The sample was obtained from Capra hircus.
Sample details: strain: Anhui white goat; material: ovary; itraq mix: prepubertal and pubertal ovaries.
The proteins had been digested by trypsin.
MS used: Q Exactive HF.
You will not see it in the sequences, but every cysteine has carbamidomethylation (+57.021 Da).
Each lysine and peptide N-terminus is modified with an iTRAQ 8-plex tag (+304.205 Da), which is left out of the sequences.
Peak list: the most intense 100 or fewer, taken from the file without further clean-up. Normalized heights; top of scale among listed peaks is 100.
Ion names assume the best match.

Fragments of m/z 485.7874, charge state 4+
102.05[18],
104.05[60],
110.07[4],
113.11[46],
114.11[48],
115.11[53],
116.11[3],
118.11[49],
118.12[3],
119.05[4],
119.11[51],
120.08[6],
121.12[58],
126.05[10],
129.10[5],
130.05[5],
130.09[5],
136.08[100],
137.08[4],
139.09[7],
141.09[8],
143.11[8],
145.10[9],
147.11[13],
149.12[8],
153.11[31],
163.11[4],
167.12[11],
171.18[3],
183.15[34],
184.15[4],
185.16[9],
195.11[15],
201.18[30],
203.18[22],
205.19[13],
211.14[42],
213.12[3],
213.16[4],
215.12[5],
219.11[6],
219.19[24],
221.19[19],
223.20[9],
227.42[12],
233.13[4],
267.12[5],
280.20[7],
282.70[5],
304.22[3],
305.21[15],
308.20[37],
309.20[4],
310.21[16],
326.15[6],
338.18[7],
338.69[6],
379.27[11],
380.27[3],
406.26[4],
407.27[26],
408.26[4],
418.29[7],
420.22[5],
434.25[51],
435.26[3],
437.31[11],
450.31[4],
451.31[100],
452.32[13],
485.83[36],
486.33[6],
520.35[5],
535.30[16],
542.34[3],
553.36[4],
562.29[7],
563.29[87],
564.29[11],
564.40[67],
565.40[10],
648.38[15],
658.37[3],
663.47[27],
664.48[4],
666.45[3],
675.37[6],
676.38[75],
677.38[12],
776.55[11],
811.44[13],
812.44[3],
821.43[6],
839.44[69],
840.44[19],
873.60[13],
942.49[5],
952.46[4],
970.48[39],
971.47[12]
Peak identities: y1 +K (451.31); y2 +I (564.40); y2^2+ (282.70); y3 +V (663.47); y4 +L (776.55); y5 +P (873.60); y5^2+ (437.31); b1 +E (434.25); b2 +E (563.29); b3 +L (676.38); b4 +Y (839.44); b5 +M (970.48); b3-18 (658.37); b4-18 (821.43); b5-18 (952.46); a1 (406.26); a2 (535.30); a3 (648.38); a4 (811.44); a5 (942.49); internal-PP-28 (167.12); internal-PL-28 (183.15); internal-PP (195.11); internal-PL (211.14); internal-PPL (308.20); internal-PLV (310.21); internal-MPP (326.15); internal-PPLV (407.27); internal-PPLVI (520.35); Imm-E (102.05); Imm-M (104.05); Imm-Y (136.08); tag reporter (113.11); tag reporter (114.11); tag reporter (115.11); tag reporter (116.11); tag reporter (118.11); tag reporter (118.12); tag reporter (119.11); tag reporter (121.12); Imm-Y M+1 (137.08); internal-PL-28 M+1 (184.15); internal-PPL M+1 (309.20); internal-PPLV M+1 (408.26); b1 M+1 (435.26); y1 M+1 (452.32); b2 M+1 (564.29); y2 M+1 (565.40); y3 M+1 (664.48); b3 M+1 (677.38); b4 M+1 (840.44)
Sequence: EELYMPPLVIK, probability 99%
Theoretical neutral mass: 1939.1314 Da; Cleavages seen: 10 of 10; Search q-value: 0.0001; Precursor neutral mass: 1939.120 Da; Order not shown by the fragments: none